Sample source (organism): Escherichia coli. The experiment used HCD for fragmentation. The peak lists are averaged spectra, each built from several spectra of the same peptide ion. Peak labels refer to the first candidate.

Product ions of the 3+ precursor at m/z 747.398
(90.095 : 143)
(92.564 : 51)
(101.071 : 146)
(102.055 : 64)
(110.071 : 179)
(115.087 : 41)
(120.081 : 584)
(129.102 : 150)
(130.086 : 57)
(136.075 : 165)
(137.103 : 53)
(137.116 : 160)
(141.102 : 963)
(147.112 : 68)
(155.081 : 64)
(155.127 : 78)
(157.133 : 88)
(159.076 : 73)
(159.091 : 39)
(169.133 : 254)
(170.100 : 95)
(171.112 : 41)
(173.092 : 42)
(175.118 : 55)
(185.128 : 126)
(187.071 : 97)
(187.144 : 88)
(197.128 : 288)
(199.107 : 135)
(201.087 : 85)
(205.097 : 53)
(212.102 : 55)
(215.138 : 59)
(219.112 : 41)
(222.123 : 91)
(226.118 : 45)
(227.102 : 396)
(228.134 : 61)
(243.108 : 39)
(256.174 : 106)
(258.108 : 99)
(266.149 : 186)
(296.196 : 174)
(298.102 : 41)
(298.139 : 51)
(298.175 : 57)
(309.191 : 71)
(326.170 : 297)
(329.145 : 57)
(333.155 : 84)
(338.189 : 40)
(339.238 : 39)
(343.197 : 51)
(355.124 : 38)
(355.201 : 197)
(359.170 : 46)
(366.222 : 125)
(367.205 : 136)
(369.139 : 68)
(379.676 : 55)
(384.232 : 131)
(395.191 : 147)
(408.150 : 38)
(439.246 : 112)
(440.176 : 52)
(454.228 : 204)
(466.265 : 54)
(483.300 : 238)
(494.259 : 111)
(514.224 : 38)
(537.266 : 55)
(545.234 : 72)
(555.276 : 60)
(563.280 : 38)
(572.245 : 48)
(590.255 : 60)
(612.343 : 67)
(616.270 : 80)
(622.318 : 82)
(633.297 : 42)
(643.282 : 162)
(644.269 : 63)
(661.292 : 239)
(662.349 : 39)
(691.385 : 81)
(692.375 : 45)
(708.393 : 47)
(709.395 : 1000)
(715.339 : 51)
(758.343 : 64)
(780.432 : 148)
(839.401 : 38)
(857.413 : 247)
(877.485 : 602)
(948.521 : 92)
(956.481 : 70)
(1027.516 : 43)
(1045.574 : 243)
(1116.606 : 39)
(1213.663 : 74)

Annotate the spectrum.
155.127 [y1] | 256.174 [y2] | 384.232 [y3] | 483.300 [y4] | 612.343 [y5] | 709.395 [y6] | 355.201 [y6 2+] | 780.432 [y7] | 877.485 [y8] | 439.246 [y8 2+] | 948.521 [y9] | 1045.574 [y10] | 1116.606 [y11] | 1213.663 [y12] | 205.097 [b2] | 333.155 [b3] | 590.255 [b6] | 661.292 [b7] | 758.343 [b8] | 857.413 [b9] | 956.481 [b10] | 1027.516 [b11] | 137.116 [y1-H2O] | 366.222 [y3-H2O] | 367.205 [y3-NH3] | 691.385 [y6-H2O] | 572.245 [b6-H2O] | 643.282 [b7-H2O] | 644.269 [b7-NH3] | 839.401 [b9-H2O] | 633.297 [a7] | 159.076 [internal GE-CO] | 169.133 [internal PV-CO] | 171.112 [internal VA] | 173.092 [internal EA-CO] | 187.071 [internal GE] | 197.128 [internal PV] | 199.107 [internal PE-CO] | 201.087 [internal EA] | 227.102 [internal PE] | 228.134 [internal VQ] | 243.108 [internal GQG] | 258.108 [internal GEA] | 266.149 [internal PAP] | 296.196 [internal PVV] | 298.139 [internal APE] | 326.170 [internal PEV] | 329.145 [internal GEAA] | 395.191 [internal PAPE] | 454.228 [internal PEVQ] | 494.259 [internal PAPEV] | 555.276 [internal PEVQT] | 563.280 [internal PAPAPE] | 622.318 [internal PAPEVQ] | 101.071 [imm. Q] | 102.055 [imm. E] | 120.081 [imm. F]

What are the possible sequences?
FGQGEAAPVVAPAPAPAPEVQTK[Label:13C(6)15N(2)] [99%]

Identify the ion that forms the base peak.
Ion y6 is the peak at m/z 709.395: the last 6 residues (PEVQTK), charge 1+.

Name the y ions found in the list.
y1, y2, y3, y4, y5, y6, y7, y8, y9, y10, y11 and y12.

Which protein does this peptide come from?
Outer membrane protein A (ompA, P0A910), residues 191 to 213.

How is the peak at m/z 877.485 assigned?
m/z 877.485 is assigned as y8, that is, the last 8 residues (PAPEVQTK), charge 1+.